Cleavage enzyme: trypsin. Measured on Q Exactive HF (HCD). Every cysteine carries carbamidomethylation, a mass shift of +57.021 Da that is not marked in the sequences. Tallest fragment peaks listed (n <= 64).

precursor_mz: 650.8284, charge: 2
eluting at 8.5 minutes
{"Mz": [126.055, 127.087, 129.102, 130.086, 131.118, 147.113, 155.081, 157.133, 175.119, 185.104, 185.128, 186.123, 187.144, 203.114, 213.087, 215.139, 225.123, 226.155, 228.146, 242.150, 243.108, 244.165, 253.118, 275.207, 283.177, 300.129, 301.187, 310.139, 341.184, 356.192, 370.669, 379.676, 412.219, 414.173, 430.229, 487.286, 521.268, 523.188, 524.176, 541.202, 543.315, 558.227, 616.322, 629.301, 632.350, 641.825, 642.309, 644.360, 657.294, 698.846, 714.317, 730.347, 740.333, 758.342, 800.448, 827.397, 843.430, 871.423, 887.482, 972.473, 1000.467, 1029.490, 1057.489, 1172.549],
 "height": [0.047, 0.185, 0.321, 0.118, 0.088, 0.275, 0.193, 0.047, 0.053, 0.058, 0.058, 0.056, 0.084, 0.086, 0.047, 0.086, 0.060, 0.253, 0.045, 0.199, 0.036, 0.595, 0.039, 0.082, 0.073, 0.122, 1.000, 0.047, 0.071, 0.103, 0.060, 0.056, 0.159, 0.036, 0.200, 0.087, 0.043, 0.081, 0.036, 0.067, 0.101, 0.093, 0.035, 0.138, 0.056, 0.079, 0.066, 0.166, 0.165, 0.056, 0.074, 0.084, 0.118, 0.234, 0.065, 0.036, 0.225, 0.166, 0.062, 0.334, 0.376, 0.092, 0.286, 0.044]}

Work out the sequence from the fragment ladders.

Precursor neutral mass is 1299.642 Da (m/z 650.8284, charge state 2+).

y ladder as read from the C-terminus, with water plus a proton (19.018) as the base:
y1 147.113: +128.095 = K
y2 244.165: +97.052 = P
y3 301.187: +57.022 = G
y4 430.229: +129.042 = E
y5 543.315: +113.086 = L/I
y6 644.360: +101.045 = T
y? 800.448: +156.088 = tentatively R, or G + V, order unknown
y? 887.482: +87.034 = S
MH+ minus the last y ion: 413.17 = a stretch of undetermined residues

Beginning at a proton (1.007), read the b ions from the N-terminus:
b? 185.104: +184.097 = tentatively P + S, order unknown
b? 300.129: +115.025 = D
b? 414.173: +114.044 = N
b? 558.227: +144.054 = tentatively G + S, order unknown
b? 657.294: +99.067 = V
b? 758.342: +101.048 = T
b? 871.423: +113.081 = L/I
b? 1000.467: +129.044 = E
b? 1057.489: +57.022 = G
End of the b ladder to MH+ - H2O: 225.15 = tentatively K + P, order unknown

From b 558.227, y 800.448 and the neutral mass: 57.02 = G

That gives {184.097}DNSGVTLEGPK; these steps do not settle the rest. Mass does not tell L from I, so L stands for either.

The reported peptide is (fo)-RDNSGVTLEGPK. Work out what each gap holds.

Gap 184.097 -> (fo)-R (184.096)
Total: 1299.642 Da calculated, 1299.642 Da from the precursor.

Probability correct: 85%
What each peak is: y1 = 147.113, y2 = 244.165, y3 = 301.187, y4 = 430.229, y5 = 543.315, y6 = 644.360, y8 = 800.448, y9 = 887.482, b1 = 185.104, b2 = 300.129, b3 = 414.173, b5 = 558.227, b6 = 657.294, b7 = 758.342, b7^2 = 379.676, b8 = 871.423, b9 = 1000.467, b10 = 1057.489, y1-H2O = 129.102, y1-NH3 = 130.086, y2-H2O = 226.155, y3-H2O = 283.177, y4-H2O = 412.219, b5-NH3 = 541.202, b7-H2O = 740.333, b7-H2O^2 = 370.669, a6 = 629.301, a7 = 730.347, a8 = 843.430, a9 = 972.473, a10 = 1029.490, prec-H2O^2 = 641.825, prec-NH3^2 = 642.309, internal GP-CO = 127.087, internal GP = 155.081, internal TL-CO = 187.144, internal TL = 215.139